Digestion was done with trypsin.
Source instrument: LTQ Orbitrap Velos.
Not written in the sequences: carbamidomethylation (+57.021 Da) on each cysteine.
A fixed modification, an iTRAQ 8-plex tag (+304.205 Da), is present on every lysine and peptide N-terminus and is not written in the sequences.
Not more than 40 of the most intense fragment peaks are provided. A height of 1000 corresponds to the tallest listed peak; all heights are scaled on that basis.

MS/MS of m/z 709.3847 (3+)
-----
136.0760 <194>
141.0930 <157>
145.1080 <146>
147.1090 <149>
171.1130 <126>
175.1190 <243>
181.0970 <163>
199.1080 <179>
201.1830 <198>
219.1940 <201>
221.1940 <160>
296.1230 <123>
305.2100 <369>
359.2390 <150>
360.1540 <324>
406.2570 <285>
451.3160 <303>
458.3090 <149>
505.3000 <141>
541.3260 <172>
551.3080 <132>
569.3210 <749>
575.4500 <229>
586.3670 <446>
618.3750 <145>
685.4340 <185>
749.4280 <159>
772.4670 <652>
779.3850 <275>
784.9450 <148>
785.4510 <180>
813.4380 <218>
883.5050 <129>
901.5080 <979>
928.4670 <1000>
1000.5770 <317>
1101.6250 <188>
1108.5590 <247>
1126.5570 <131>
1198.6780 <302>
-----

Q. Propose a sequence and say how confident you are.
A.
#1 TYPFDPTVESVQVALR | very high, 99%

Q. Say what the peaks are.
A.
ion	m/z
imm(Y)	136.0760
int. VA	171.1130
y1	175.1190
int. PT-18	181.0970
int. PT	199.1080
tag ion	305.2100
y3	359.2390
int. PFD	360.1540
b1	406.2570
y4	458.3090
a2	541.3260
y10(2+)	551.3080
b2	569.3210
y5	586.3670
y6	685.4340
y7	772.4670
a4	785.4510
b4	813.4380
y8-18	883.5050
y8	901.5080
b5	928.4670
y9	1000.5770
y10	1101.6250
b7-18	1108.5590
b7	1126.5570
y11	1198.6780

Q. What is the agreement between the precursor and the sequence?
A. A theoretical m/z of 709.3860 puts the error at -1.9 ppm.

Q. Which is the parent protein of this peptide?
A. Uncharacterized protein (PTTT1_LOCUS37588, A0A8J9X4X0), residues 157 to 172.

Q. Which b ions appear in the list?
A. b1, b2, b4, b5 and b7.

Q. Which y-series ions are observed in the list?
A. y1, y3, y4, y5, y6, y7, y8, y9, y10 and y11.